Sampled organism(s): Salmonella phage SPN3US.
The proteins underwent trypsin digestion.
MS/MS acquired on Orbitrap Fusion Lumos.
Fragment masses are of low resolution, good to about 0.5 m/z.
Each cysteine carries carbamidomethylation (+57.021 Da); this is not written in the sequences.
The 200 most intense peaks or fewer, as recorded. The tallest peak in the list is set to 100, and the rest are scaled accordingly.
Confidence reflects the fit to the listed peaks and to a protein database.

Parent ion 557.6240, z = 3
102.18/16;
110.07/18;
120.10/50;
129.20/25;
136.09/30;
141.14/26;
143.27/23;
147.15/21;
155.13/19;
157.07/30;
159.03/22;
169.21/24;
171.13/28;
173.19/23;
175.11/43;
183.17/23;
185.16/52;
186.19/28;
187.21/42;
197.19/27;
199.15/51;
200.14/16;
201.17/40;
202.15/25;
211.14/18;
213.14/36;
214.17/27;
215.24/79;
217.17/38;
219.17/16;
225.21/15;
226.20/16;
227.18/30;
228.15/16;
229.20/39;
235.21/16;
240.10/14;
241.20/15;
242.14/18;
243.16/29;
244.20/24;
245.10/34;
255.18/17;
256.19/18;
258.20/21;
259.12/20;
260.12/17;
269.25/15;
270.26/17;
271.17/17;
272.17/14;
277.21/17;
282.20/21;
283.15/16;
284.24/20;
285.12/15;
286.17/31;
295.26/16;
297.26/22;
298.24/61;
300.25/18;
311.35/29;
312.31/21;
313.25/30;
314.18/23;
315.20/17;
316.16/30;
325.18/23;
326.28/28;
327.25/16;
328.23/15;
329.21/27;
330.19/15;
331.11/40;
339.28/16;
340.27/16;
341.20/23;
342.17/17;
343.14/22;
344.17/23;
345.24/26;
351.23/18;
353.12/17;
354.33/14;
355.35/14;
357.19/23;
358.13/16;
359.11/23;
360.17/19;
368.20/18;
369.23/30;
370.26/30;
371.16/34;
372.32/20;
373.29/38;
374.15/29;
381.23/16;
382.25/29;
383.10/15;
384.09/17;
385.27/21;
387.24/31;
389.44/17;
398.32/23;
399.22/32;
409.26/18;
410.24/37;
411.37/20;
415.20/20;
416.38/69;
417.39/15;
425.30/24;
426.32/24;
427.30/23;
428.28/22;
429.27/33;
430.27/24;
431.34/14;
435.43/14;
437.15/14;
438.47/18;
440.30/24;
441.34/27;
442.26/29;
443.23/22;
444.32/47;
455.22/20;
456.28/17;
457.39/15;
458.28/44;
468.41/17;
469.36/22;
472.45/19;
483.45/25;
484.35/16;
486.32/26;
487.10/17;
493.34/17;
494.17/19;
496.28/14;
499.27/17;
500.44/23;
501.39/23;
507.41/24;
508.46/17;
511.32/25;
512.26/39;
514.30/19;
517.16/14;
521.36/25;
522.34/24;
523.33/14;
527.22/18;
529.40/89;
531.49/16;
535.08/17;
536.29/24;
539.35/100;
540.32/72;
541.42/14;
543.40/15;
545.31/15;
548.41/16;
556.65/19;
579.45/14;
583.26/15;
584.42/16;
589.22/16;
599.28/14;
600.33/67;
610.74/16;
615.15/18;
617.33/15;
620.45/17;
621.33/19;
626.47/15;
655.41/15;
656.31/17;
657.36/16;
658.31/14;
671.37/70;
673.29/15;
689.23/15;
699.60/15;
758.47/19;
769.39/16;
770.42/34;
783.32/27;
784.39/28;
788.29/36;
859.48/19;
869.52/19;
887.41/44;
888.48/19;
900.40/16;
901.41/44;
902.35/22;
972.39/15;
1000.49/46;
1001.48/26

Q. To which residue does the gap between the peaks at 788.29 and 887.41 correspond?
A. Delta = 99.12; match: valine (V) (residue mass 99.07).

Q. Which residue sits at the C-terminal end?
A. Arginine, written R.

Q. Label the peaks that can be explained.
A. 175.11 -> y1; 217.17 -> a2; 245.10 -> b2; 345.24 -> y3; 416.38 -> y4; 417.39 -> y4 M+1; 444.32 -> b8++; 455.22 -> b4-H2O; 529.40 -> y5; 600.33 -> y6; 671.37 -> y7; 673.29 -> b6; 788.29 -> b7; 887.41 -> b8; 888.48 -> b8 M+1; 1000.49 -> b9; 1001.48 -> b9 M+1

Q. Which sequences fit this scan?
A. DEEVEADVIAAIALGR
Assignment confidence: 0.99

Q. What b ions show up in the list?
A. b2, b6, b7, b8 and b9.

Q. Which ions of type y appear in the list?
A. y1, y3, y4, y5, y6 and y7.

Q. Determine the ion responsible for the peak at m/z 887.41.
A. m/z 887.41 is identified as b8, representing the first 8 residues (DEEVEADV), charge 1+.